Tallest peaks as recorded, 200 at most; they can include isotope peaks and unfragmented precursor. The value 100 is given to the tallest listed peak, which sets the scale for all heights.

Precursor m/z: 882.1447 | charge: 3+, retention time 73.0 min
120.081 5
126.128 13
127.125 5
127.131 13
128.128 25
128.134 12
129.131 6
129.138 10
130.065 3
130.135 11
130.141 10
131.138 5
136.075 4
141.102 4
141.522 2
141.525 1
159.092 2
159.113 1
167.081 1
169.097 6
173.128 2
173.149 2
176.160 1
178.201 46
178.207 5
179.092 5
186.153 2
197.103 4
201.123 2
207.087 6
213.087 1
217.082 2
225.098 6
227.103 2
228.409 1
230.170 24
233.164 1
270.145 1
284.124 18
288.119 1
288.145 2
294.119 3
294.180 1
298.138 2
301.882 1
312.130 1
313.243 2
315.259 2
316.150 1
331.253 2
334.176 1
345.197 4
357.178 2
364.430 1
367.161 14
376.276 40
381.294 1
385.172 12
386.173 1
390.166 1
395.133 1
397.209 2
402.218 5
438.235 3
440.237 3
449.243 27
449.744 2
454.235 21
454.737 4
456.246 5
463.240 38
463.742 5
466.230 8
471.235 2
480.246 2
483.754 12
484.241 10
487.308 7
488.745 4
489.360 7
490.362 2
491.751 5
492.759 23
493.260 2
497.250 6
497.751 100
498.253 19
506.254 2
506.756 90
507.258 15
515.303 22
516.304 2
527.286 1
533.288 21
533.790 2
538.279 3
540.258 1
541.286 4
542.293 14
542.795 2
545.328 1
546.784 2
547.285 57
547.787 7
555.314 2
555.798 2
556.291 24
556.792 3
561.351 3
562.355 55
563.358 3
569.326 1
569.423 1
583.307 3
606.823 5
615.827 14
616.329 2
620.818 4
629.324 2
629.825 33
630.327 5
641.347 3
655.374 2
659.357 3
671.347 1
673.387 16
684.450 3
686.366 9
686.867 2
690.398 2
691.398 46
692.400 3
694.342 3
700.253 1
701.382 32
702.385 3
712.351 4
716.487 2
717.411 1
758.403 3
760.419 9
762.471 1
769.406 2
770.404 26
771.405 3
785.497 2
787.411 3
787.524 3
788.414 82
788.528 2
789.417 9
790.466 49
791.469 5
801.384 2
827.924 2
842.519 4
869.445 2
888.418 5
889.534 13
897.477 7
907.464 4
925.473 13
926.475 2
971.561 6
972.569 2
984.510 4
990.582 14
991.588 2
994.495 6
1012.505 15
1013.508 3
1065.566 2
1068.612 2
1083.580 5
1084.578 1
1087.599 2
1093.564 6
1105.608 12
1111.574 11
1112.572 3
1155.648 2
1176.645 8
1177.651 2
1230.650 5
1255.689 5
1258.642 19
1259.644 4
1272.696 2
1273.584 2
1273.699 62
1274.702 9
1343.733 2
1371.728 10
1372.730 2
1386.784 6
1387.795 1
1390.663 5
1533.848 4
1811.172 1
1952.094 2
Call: (+229.16)-DGLWSHSVFLPADTVVEWK(+229.16), almost certain
Mods: a TMT 6/10/11-plex tag on the N-terminus and a TMT 6/10/11-plex tag on K19; Elemental formula: C119[13C]8H188N26[15N]2O33; Calculated monoisotopic mass: 2643.4103 Da; Intensity explained: 76%; Bonds covered: 18 of 18; From protein: Starch-binding domain-containing protein 1 (Stbd1, Q8C7E7); Taxon: Mus musculus
Explained peaks: 120.081 -> imm F | 126.128 -> reporter ion | 127.125 -> reporter ion | 127.131 -> reporter ion | 128.128 -> reporter ion | 128.134 -> reporter ion | 129.131 -> reporter ion | 129.138 -> reporter ion | 130.135 -> reporter ion | 130.141 -> reporter ion | 131.138 -> reporter ion | 141.102 -> internal-PA-CO | 159.092 -> imm W | 169.097 -> internal-PA | 173.128 -> internal-TV-CO | 197.103 -> internal-SH-CO | 201.123 -> internal-TV | 207.087 -> internal-SH-H2O | 217.082 -> internal-DT | 225.098 -> internal-SH | 230.170 -> whole tag | 284.124 -> internal-PAD | 288.119 -> internal-ADT | 294.119 -> internal-SHS-H2O | 298.138 -> internal-DTV-H2O | 312.130 -> internal-SHS | 316.150 -> internal-DTV | 334.176 -> internal-SVF | 345.197 -> b1 | 376.276 -> y1 | 385.172 -> internal-PADT | 386.173 -> internal-PADT isotope | 397.209 -> internal-LPAD | 402.218 -> b2 | 454.235 -> b6-H2O^2+ | 454.737 -> b6-H2O^2+ isotope | 463.240 -> b6^2+ | 463.742 -> b6^2+ isotope | 471.235 -> internal-HSVF | 484.241 -> internal-PADTV | 487.308 -> a3 | 497.751 -> b7-H2O^2+ | 498.253 -> b7-H2O^2+ isotope | 506.756 -> b7^2+ | 507.258 -> b7^2+ isotope | 515.303 -> b3 | 516.304 -> b3 isotope | 545.328 -> y2-NH3 | 547.285 -> b8-H2O^2+ | 547.787 -> b8-H2O^2+ isotope | 556.291 -> b8^2+ | 556.792 -> b8^2+ isotope | 562.355 -> y2 | 563.358 -> y2 isotope | 583.307 -> internal-PADTVV | 620.818 -> b9-H2O^2+ | 629.825 -> b9^2+ | 630.327 -> b9^2+ isotope | 673.387 -> y3-H2O | 686.366 -> b10^2+ | 686.867 -> b10^2+ isotope | 691.398 -> y3 | 692.400 -> y3 isotope | 701.382 -> b4 | 702.385 -> b4 isotope | 760.419 -> a5 | 788.414 -> b5 | 789.417 -> b5 isotope | 790.466 -> y4 | 791.469 -> y4 isotope | 827.924 -> b13^2+ | 869.445 -> b14-H2O^2+ | 889.534 -> y5 | 897.477 -> a6 | 907.464 -> b6-H2O | 925.473 -> b6 | 926.475 -> b6 isotope | 984.510 -> a7 | 990.582 -> y6 | 991.588 -> y6 isotope | 994.495 -> b7-H2O | 1012.505 -> b7 | 1013.508 -> b7 isotope | 1065.566 -> y16^2+ | 1083.580 -> a8 | 1084.578 -> a8 isotope | 1087.599 -> y7-H2O | 1093.564 -> b8-H2O | 1105.608 -> y7 | 1111.574 -> b8 | 1112.572 -> b8 isotope | 1176.645 -> y8 | 1177.651 -> y8 isotope | 1230.650 -> a9 | 1255.689 -> y9-H2O | 1258.642 -> b9 | 1259.644 -> b9 isotope | 1273.699 -> y9 | 1274.702 -> y9 isotope | 1343.733 -> a10 | 1371.728 -> b10 | 1372.730 -> b10 isotope | 1386.784 -> y10 | 1387.795 -> y10 isotope | 1533.848 -> y11

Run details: The sample is from Mus musculus. Sample conditions: run type: fraction series; material: liver; genotype: Hlcs floxed; time: 24 h fasted; tmt mix: eGFP-injected control and iCre-injected Hlcs liver knockout; fraction: 10. The sample was digested using trypsin. Instrument and fragmentation method: Orbitrap Fusion Lumos, HCD.